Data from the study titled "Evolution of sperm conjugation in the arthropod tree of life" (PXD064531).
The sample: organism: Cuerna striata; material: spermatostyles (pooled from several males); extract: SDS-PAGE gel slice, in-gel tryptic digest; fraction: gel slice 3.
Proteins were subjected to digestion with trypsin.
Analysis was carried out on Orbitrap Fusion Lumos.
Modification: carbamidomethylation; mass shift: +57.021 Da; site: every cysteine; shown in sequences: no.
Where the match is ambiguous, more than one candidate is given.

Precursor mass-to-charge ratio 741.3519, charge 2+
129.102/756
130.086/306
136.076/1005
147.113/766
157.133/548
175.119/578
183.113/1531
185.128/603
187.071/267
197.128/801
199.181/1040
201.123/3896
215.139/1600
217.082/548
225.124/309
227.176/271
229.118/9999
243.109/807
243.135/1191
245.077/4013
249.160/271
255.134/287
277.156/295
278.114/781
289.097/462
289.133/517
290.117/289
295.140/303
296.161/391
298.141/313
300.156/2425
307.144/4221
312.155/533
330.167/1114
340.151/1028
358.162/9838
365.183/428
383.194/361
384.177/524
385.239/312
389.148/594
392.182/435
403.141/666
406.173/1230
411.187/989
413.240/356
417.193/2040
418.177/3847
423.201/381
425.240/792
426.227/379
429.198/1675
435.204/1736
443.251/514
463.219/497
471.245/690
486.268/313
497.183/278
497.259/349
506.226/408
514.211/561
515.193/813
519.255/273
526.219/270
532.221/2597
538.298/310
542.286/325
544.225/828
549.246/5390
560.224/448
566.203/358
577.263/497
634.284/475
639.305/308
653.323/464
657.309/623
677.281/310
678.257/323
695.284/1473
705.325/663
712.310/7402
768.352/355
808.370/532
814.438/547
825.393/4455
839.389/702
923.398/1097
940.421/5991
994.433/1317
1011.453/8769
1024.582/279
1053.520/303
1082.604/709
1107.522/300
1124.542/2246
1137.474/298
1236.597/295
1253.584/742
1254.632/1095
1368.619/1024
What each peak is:
y1	147.11
y2	307.14
y3	435.20
y4	549.25
y5	712.31
y6	825.39
y7	940.42
y8	1011.45
y9	1124.54
y10	1253.58
y11	1368.62
b2	229.12
b3	358.16
b4	471.25
b5	542.29
b6	657.31
y1-H2O	129.10
y1-NH3	130.09
y2-H2O	289.13
y2-NH3	290.12
y3-H2O	417.19
y3-NH3	418.18
y4-NH3	532.22
y5-NH3	695.28
y6-NH3	808.37
y7-NH3	923.40
y8-NH3	994.43
y9-NH3	1107.52
b3-H2O	340.15
b6-H2O	639.31
a2	201.12
a3	330.17
a4	443.25
int. LA-CO	157.13
int. LA	185.13
int. AD	187.07
int. EL-CO	215.14
int. DE-CO	217.08
int. EL-H2O	225.12
int. NQ	243.11
int. EL	243.14
int. DE	245.08
int. IY-CO	249.16
int. IY	277.16
int. YN	278.11
int. QC	289.10
int. LAD	300.16
int. DIY	392.18
int. NQC	403.14
int. YNQ	406.17
int. LADI	413.24
int. DELA	429.20
int. ADIY	463.22
int. DIYN	506.23
int. IYNQ	519.26
int. YNQC	566.20
immonium Y	136.08
Leading candidate: LDELADIYNQCK (near certain, 99%)
Formula: C63H100N16O23S; Theoretical neutral mass: 1480.6868 Da; Intensity explained: 83%; Backbone bonds with an ion: 11 of 11; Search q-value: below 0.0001; Order not shown by the fragments: none